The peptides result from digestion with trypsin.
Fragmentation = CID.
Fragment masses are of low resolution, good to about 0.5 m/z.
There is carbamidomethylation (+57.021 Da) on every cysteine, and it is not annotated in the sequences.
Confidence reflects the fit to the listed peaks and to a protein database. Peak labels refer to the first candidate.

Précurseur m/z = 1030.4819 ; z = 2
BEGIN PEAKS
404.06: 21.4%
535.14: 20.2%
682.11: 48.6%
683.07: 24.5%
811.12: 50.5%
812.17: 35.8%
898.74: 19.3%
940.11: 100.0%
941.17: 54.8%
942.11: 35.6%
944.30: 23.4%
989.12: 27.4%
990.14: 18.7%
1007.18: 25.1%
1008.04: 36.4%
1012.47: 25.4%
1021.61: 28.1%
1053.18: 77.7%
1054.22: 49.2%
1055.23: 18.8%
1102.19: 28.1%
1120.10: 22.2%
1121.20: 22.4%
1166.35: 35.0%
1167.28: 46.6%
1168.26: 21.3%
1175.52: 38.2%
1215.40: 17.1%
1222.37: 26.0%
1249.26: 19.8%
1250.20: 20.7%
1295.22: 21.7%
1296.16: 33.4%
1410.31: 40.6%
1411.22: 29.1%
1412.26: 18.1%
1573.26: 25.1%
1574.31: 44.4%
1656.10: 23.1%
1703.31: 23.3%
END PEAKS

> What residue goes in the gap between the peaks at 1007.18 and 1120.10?
For a gap of 112.92, the match is leucine or isoleucine (L/I), with residue mass 113.08.

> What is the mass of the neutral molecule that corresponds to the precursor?
It is 2058.949 Da, since (m/z − 1.00728) × 2 gives that value.

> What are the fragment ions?
404.06 y(4), 535.14 y(5) +M, 682.11 y(6) +F, 811.12 y(7) +E, 940.11 y(8) +E, 1053.18 y(9) +L, 1166.35 y(10) +L, 1410.31 y(12) +DE, 944.30 y(16) 2+, 1007.18 b(9), 1120.10 b(10) +L, 1249.26 b(11) +E, 989.12 b(9)-H2O, 1102.19 b(10)-H2O, 683.07 y(6) 13C, 941.17 y(8) 13C, 1054.22 y(9) 13C, 1411.22 y(12) 13C

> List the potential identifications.
* ATGQEYDELLEEFMSAVK: 0.99

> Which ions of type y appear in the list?
y4, y5, y6, y7, y8, y9, y10, y12 and y16.

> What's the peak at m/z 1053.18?
The peak at m/z 1053.18 is assigned to y(9), which represents the last 9 residues (LEEFMSAVK), charge 1+.

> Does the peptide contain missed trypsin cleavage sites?
There are none.

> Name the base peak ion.
The peak at m/z 940.11 is the ion y(8), which here means the last 8 residues (EEFMSAVK), charge 1+.